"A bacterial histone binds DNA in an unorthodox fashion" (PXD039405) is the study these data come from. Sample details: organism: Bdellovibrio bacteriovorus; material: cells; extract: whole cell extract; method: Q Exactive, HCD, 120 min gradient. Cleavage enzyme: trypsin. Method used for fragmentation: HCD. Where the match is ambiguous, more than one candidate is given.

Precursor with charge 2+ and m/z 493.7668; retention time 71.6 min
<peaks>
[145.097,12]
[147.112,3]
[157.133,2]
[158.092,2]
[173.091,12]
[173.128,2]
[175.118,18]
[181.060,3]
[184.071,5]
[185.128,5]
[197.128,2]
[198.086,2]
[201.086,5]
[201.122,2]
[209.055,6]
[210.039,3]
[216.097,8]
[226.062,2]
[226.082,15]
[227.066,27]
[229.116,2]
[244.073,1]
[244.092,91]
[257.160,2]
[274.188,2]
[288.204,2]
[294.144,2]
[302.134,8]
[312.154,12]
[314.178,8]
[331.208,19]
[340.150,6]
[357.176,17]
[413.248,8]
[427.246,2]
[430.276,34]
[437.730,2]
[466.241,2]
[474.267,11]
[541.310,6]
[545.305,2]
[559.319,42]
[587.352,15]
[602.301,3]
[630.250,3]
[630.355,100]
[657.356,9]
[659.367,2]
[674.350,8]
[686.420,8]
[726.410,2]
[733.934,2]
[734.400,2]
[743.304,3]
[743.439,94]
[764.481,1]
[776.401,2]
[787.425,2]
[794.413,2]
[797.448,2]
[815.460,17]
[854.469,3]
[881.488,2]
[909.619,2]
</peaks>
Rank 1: DQLAEVGVR 99%
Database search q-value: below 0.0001
Protein's organism: Bdellovibrio bacteriovorus
Order taken from the database: D1-Q2
Peak labels: 630.355 (y6), 743.439 (y7), 244.092 (b2), 559.319 (y5), 430.276 (y4), 227.066 (b2-NH3), 331.208 (y3), 175.118 (y1), 357.176 (b3), 226.082 (b2-H2O), 173.091 (internal AE-CO), 216.097 (a2), 314.178 (y3-NH3), 413.248 (y4-NH3), 541.310 (y5-H2O), 340.150 (b3-NH3), 185.128 (internal LA), 201.086 (internal AE), 854.469 (y8-NH3), 157.133 (internal LA-CO), 274.188 (y2), 158.092 (y1-NH3), 257.160 (y2-NH3), 229.116 (internal EV), 201.122 (internal EV-CO), 726.410 (y7-NH3), 427.246 (y8-H2O^2)